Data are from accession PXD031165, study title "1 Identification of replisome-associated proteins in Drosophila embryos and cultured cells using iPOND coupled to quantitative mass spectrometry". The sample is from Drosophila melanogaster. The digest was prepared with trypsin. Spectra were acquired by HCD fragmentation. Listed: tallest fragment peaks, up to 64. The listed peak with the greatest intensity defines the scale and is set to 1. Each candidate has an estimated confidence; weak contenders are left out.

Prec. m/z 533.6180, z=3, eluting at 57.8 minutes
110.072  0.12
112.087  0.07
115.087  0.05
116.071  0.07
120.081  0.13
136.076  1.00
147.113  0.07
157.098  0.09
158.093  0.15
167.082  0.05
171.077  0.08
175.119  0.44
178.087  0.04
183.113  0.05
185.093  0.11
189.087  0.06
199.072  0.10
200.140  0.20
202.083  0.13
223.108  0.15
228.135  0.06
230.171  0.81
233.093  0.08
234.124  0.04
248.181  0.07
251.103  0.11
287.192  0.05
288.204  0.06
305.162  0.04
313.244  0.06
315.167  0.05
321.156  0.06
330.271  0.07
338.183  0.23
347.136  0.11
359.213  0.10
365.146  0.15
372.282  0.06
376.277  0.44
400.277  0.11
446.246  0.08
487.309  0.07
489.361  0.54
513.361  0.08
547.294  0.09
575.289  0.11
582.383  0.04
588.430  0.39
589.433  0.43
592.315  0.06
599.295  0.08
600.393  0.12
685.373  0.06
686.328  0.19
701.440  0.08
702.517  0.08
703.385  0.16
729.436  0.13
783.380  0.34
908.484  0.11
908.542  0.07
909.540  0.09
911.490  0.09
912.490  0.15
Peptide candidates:
#1 ESEK[+229.1629]LPSYNFR (prob. 99%)
Formula: C69[13C]4H112N17[15N]O22 | Calculated monoisotopic mass: 1597.8303 Da | Intensity explained: 42% | Backbone bonds with an ion: 5 of 10 | Organism: Drosophila melanogaster | Neutral mass: 1597.832 Da
Labelled peaks: 136.076: imm. Y | 230.171: tag ion | 175.119: y1 | 783.380: y6 | 686.328: y5 | 703.385: b4 | 158.093: y1-NH3 | 365.146: internal-SYN | 120.081: imm. F | 600.393: internal-EK[+229.1629]L | 347.136: internal-SYN-H2O | 199.072: b2-H2O | 599.295: y4 | 112.087: imm. R-NH3 | 189.087: a2 | 685.373: b4-H2O | 305.162: y2-NH3 | 582.383: internal-EK[+229.1629]L-H2O